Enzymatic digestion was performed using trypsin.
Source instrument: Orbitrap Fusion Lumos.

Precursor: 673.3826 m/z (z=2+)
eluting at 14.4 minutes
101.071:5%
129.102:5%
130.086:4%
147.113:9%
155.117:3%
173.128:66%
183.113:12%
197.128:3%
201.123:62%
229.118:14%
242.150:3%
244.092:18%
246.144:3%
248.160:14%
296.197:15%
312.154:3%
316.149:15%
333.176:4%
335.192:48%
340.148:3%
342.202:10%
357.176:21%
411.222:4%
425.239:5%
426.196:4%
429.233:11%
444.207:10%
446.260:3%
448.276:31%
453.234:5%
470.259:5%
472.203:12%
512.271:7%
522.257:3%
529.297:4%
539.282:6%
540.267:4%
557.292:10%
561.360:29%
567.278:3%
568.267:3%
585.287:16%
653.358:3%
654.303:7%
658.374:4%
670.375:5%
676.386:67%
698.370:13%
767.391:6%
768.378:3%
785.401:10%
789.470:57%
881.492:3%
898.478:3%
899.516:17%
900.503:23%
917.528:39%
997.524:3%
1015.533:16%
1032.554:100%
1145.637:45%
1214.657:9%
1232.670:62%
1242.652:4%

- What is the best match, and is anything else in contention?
  ISLDQIDLLSTK
Conf.: 0.99
Runners-up: none in contention

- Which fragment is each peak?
  imm Q = 101.071 | y1-H2O = 129.102 | y1-NH3 = 130.086 | y1 = 147.113 | a2 = 173.128 | b2-H2O = 183.113 | b2 = 201.123 | internal LD = 229.118 | internal QI = 242.150 | internal DQ = 244.092 | y2 = 248.160 | b3-H2O = 296.197 | internal SLD = 316.149 | y3 = 335.192 | internal IDL = 342.202 | internal LDQ = 357.176 | b4-H2O = 411.222 | b4 = 429.233 | internal SLDQ = 444.207 | y4 = 448.276 | internal LDQI = 470.259 | internal DQID = 472.203 | a5 = 529.297 | b5-H2O = 539.282 | b5-NH3 = 540.267 | b5 = 557.292 | y5 = 561.360 | y6-H2O = 658.374 | b6 = 670.375 | y6 = 676.386 | b7-H2O = 767.391 | b7-NH3 = 768.378 | b7 = 785.401 | y7 = 789.470 | b8 = 898.478 | y8-H2O = 899.516 | y8-NH3 = 900.503 | y8 = 917.528 | y9-NH3 = 1015.533 | y9 = 1032.554 | y10 = 1145.637 | y11-H2O = 1214.657 | y11 = 1232.670

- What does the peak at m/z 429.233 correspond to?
  m/z 429.233 is labelled b4, which refers to the first 4 residues (ISLD), charge 1+.